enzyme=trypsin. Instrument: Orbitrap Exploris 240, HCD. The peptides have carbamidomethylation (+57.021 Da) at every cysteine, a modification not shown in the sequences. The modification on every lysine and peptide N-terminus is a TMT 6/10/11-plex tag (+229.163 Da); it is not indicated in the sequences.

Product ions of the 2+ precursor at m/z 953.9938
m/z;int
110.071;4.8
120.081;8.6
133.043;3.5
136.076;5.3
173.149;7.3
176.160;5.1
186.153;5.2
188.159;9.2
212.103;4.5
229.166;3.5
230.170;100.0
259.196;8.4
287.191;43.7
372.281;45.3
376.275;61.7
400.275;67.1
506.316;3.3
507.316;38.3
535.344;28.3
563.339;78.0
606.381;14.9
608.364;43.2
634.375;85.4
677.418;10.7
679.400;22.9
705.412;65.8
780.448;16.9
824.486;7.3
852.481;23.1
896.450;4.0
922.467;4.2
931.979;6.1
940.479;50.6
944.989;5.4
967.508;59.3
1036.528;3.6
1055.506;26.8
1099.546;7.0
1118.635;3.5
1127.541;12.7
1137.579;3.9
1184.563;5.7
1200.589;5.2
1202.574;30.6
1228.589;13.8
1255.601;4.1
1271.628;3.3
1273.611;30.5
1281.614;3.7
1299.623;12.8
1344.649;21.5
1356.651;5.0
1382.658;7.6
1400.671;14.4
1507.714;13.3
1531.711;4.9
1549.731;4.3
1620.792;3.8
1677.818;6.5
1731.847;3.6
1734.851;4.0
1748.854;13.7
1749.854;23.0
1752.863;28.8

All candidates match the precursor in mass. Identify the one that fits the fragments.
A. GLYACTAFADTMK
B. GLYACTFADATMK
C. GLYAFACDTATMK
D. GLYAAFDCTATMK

D

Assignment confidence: 0.99
Fragment annotation:
120.081,F immonium
133.043,C(cam) immonium
136.076,Y immonium
230.170,tag ion
259.196,a1
287.191,b1
372.281,a2
376.275,y1
400.275,b2
507.316,y2
535.344,a3
563.339,b3
606.381,a4
608.364,y3
634.375,b4
677.418,a5
679.400,y4
705.412,b5
780.448,y5
824.486,a6
852.481,b6
922.467,y6-18
940.479,y6
944.989,precursor-18^2+
967.508,b7
1055.506,y7
1099.546,a8
1127.541,b8
1184.563,y8-18
1200.589,a9
1202.574,y8
1228.589,b9
1255.601,y9-18
1271.628,a10
1273.611,y9
1281.614,b10-18
1299.623,b10
1344.649,y10
1382.658,b11-18
1400.671,b11
1507.714,y11
1531.711,b12
1620.792,y12